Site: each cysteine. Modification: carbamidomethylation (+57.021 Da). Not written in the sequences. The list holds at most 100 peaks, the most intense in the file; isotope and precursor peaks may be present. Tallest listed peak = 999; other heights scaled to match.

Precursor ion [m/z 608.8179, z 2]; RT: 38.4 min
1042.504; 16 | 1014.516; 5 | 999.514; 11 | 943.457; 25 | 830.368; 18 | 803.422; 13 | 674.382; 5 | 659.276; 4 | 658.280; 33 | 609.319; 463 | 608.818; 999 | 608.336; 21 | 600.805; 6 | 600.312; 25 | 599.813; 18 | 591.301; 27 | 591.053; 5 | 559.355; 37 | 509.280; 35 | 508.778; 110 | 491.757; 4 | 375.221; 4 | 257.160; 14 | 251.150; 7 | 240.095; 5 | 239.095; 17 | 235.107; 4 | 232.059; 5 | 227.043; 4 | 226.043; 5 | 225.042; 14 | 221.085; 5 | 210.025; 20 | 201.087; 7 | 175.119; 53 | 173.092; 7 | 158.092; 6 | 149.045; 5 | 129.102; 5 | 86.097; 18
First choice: AEGREDTAIVR (confidence 99%)
Molecular formula: C49H85N17O19
Monoisotopic mass: 1215.6208 Da
Precursor error: +0.4 ppm
Matched intensity: 92%
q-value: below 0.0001
From protein: 2-oxoglutarate dehydrogenase E1 component (sucA, Q9I3D3)
Protein's organism: Pseudomonas aeruginosa
Interpreted peaks:
imm. L/I: 86.097
y1-NH3+: 158.092
a2+: 173.092
y1+: 175.119
b2+: 201.087
b3-H2O+: 240.095
y2-NH3+: 257.160
y9++: 508.778
y9++ isotope: 509.280
y5+: 559.355
p-H2O++: 599.813
p-NH3++: 600.312
p++: 608.818
p++ isotope: 609.319
b6+: 658.280
y6+: 674.382
y7+: 803.422
b8+: 830.368
b9+: 943.457
y9-NH3+: 999.514
a10+: 1014.516
b10+: 1042.504

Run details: This sample is of Pseudomonas aeruginosa PAO1 origin. Sample conditions: strain: PAO1; material: cell lysate; medium: iron-starvation medium. Proteolysis: trypsin. Run on Q Exactive.